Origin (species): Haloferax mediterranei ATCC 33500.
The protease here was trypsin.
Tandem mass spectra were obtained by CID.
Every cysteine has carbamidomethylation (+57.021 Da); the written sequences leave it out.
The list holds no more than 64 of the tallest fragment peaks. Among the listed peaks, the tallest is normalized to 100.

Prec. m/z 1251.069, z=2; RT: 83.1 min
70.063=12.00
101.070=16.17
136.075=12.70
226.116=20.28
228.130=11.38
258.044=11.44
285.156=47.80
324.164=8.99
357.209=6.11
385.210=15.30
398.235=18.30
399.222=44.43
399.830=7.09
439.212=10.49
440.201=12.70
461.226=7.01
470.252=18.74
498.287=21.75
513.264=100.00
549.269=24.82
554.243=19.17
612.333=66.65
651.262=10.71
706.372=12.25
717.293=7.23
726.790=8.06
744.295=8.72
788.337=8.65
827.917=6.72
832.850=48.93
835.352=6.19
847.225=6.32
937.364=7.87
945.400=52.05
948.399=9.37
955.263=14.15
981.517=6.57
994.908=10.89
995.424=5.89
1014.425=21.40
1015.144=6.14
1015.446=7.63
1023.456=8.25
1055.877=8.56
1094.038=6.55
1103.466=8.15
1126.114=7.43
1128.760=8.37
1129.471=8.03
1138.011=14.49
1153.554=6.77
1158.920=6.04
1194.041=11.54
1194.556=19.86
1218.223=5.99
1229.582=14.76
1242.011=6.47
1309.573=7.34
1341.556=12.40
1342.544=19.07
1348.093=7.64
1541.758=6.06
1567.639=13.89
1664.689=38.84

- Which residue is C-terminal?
  K = lysine.

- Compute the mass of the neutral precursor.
  The neutral mass is 2500.123 Da, from (m/z − 1.00728) × 2.

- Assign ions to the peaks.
  439.212 y3 +YEK; 554.243 y4 +D; 717.293 y5 +Y; 788.337 y6 +A; 1014.425 y8 +PE; 1129.471 y9 +D; 1341.556 y11 +PD; 1567.639 y13 +PE; 1664.689 y14 +P; 832.850 y14^2; 945.400 y16^2 +PQ; 1194.041 y21^2; 228.130 b2 +[Carbamyl]-AI; 285.156 b3 +G; 398.235 b4 +L; 513.264 b5 +D; 612.333 b6 +V; 726.790 y12-H2O^2; 226.116 internal PQ; 399.222 internal IGLD; 651.262 internal PPEPDD; 70.063 imm. P; 101.070 imm. Q; 136.075 imm. Y

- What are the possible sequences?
  [Carbamyl]-AIGLDVPQPPEPDDPEAYDYEK
Confidence: good, 90%

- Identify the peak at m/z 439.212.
  The ion at m/z 439.212 is y3, corresponding to the last 3 residues (YEK), charge 1+.

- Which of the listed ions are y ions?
  y3, y4, y5, y6, y8, y9, y11, y13, y14, y16 and y21.